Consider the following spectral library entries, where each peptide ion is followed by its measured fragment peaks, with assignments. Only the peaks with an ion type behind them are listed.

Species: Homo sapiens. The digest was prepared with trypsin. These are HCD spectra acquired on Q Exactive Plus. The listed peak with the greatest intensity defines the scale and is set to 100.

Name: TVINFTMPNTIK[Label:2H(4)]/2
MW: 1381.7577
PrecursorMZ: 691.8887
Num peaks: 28
151.1384 5 y1
173.1287 100 a2
183.1136 5 b2-H2O
187.1447 5 int(TI-CO)
200.1390 3 int(IN-CO)
201.1236 66 b2
212.1037 3 int(PN)
215.1397 4 int(TI)
228.1346 20 int(IN)
234.1243 4 int(NF-CO)
262.1192 5 int(NF)
264.2209 3 y2
295.1408 5 int(PNT-H2O)
313.1510 11 int(PNT)
314.2047 6 b3
345.1574 7 int(NFT-H2O)
363.1658 4 int(NFT)
365.2699 3 y3
375.2021 4 int(INF)
426.2377 4 int(PNTI)
576.3661 53 y5
707.4087 16 y6
808.4549 25 y7
955.5232 21 y8
1052.5410 6 y9-NH3
1069.5656 26 y9
1165.6318 3 y10-NH3
1182.6461 16 y10
Probability: 0.99

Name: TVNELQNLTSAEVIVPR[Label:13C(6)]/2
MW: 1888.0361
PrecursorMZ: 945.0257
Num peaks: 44
173.1285 33 a2
181.1394 13 y1
201.1235 21 b2
214.1183 4 int(VN)
216.0983 11 int(NE-CO)
226.0822 10 int(NE-H2O)
242.1506 5 int(LQ)
244.0927 50 int(NE)
261.1661 7 y2-NH3
278.1921 82 y2
315.1673 26 b3
343.1608 5 int(VNE)
356.1936 7 int(LQN)
357.1769 21 int(NEL)
377.2608 56 y3
416.2149 7 a4
426.2002 7 b4-H2O
427.1868 8 b4-NH3
444.2101 38 b4
457.2423 4 int(QNLT)
485.2372 7 int(NELQ)
490.3439 20 y4
529.2975 6 a5
539.2815 12 b5-H2O
540.2712 6 b5-NH3
557.2942 11 b5
589.4144 21 y5
667.3436 5 b6-H2O
685.3538 6 b6
718.4589 15 y6
782.3728 11 b7-NH3
789.4968 22 y7
876.5259 44 y8
894.4722 5 b8-H2O
895.4613 7 b8-NH3
977.5738 100 y9
1090.6573 42 y10
1186.6927 5 y11-H2O
1204.7026 78 y11
1314.7477 6 y12-H2O
1315.7389 23 y12-NH3
1332.7610 77 y12
1445.8398 30 y13
1688.9399 6 y15
Probability: 0.99